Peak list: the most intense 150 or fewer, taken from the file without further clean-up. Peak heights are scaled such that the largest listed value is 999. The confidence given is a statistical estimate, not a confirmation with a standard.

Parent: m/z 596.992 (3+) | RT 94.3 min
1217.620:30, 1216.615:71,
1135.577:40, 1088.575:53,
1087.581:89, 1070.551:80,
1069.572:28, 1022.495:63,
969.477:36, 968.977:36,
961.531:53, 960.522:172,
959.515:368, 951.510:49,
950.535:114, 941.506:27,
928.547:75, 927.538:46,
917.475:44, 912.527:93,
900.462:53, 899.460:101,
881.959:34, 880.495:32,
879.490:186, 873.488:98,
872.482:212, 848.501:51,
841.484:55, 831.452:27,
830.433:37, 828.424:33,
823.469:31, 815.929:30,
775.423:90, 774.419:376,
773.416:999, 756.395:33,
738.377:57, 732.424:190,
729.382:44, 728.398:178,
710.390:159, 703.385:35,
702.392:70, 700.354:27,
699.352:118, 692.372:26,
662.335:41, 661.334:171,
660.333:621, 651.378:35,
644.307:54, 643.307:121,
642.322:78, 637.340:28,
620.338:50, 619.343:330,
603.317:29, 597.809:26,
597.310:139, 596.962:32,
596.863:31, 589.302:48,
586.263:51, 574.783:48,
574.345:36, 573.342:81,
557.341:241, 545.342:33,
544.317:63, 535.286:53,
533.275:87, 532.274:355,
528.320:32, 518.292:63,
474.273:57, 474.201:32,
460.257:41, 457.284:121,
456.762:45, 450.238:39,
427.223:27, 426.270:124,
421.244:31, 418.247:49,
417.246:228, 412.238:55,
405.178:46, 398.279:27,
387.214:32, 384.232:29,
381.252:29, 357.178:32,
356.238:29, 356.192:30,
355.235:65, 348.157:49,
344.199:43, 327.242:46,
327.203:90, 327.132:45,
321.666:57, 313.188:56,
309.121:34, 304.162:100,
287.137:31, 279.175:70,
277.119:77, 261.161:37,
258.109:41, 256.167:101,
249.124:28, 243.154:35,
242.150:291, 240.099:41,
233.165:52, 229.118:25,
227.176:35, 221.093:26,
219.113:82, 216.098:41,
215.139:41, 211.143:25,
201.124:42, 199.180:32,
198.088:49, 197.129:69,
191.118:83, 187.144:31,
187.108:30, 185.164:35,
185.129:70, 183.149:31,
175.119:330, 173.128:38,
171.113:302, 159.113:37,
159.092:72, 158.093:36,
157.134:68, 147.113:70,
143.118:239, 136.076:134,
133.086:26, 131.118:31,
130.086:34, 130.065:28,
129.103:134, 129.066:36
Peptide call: VAALAFEQSVLQDLER, probability 0.99
PTMs: none
Chemical formula: C79H129N21O26
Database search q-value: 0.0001
Protein match: Ras-related protein Rab-36 (RAB36, O95755)
Protein positions: 217-232
Taxon: Homo sapiens
Order not shown by the fragments: V1-A2
Annotation: 773.42 [y6], 660.33 [y5], 774.42 [y6 iso1], 959.52 [y8], 532.27 [y4], 175.12 [y1], 171.11 [b2], 242.15 [b3], 143.12 [a2], 417.25 [y3], 872.48 [y7], 960.52 [y8 iso1], 661.33 [y5 iso1], 426.27 [b5], 643.31 [y5-NH3], 256.17 [int. AAL], 899.46 [b9-H2O], 304.16 [y2], 873.49 [y7 iso1], 327.20 [int. AALA], 775.42 [y6 iso2], 1087.58 [y9], 533.28 [y4 iso1], 191.12 [int. AF-CO], 219.11 [int. AF], 573.34 [b6], 1070.55 [y9-NH3], 642.32 [y5-H2O], 277.12 [int. FE], 1216.62 [y10], 185.13 [int. AL], 157.13 [int. AL-CO], 355.24 [b4], 321.67 [y5-H2O^2], 644.31 [y5-NH3 iso1], 1088.58 [y9 iso1], 900.46 [b9-H2O iso1], 961.53 [y8 iso2], 535.29 [y9-H2O^2], 418.25 [y3 iso1], 198.09 [int. QS-H2O], 348.16 [int. AFE], 405.18 [int. FEQ], 327.24 [a4], 917.48 [b9], 201.12 [int. DL-CO], 662.34 [y5 iso2], 240.10 [int. EQ-H2O], 216.10 [int. QS], 258.11 [int. EQ], 159.11 [int. SV-CO], 830.43 [b8], 158.09 [y1-NH3], 574.35 [b6 iso1], 243.15 [b3 iso1], 545.34 [a6], 756.40 [y6-NH3], 357.18 [int. LQD], 387.21 [y6^2], 287.14 [y2-NH3], 1217.62 [y10 iso1], 187.11 [int. SV], 356.24 [b4 iso1], 1069.57 [y9-H2O], 249.12 [int. FE-CO], 398.28 [a5], 941.51 [y8-H2O], 229.12 [int. DL]

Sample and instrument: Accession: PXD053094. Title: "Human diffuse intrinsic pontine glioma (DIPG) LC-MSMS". Sample origin: Homo sapiens. The sample: material: anti-Flag immunoprecipitate from whole-cell lysate; extract: Flag affinity pull-down, SDS-PAGE gel bands. Protein cleavage by trypsin. Fragmentation: HCD; instrument: Q Exactive HF.